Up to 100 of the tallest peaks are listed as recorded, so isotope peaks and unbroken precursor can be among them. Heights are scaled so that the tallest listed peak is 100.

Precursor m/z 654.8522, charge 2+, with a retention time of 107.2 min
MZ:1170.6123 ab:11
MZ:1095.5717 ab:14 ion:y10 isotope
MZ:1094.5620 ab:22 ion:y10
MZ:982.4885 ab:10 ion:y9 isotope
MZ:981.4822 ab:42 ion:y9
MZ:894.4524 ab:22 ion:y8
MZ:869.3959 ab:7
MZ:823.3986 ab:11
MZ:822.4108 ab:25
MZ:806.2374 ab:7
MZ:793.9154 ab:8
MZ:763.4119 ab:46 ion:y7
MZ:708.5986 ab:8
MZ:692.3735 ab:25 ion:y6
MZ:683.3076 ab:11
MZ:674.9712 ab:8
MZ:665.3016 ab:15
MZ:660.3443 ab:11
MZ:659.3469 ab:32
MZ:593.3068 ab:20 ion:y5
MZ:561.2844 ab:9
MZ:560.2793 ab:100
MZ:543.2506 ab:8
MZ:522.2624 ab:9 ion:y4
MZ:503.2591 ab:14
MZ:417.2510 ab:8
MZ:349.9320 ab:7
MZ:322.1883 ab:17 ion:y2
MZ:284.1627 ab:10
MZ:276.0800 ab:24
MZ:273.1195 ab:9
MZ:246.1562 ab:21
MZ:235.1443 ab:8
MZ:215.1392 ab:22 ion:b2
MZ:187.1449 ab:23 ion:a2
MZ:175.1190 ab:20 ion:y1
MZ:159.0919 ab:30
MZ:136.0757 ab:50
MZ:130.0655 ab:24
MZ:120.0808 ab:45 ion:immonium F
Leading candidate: LTLSMAVAAEFR
Chance of being right: 99%
Alternatives: none in contention
Elemental formula: C58H97N15O17S; Theoretical neutral mass: 1307.6908 Da; Bond coverage: 9 of 11; Source protein: Transcriptional regulator protein Pur-beta (PURB, Q96QR8); Neutral mass: 1307.690 Da; Residues the ladder does not order: L1-T2, A9-E10

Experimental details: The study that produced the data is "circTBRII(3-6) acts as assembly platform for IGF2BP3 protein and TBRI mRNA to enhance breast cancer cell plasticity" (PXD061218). The biological source of the sample is Homo sapiens. Sample conditions: strain: MDA-MB-231; material: cell lysate; extract: RNA pull-down with biotinylated antisense probe, on-bead tryptic digest. enzyme=trypsin. Instrument: Orbitrap Exploris 480 (fragmentation by HCD).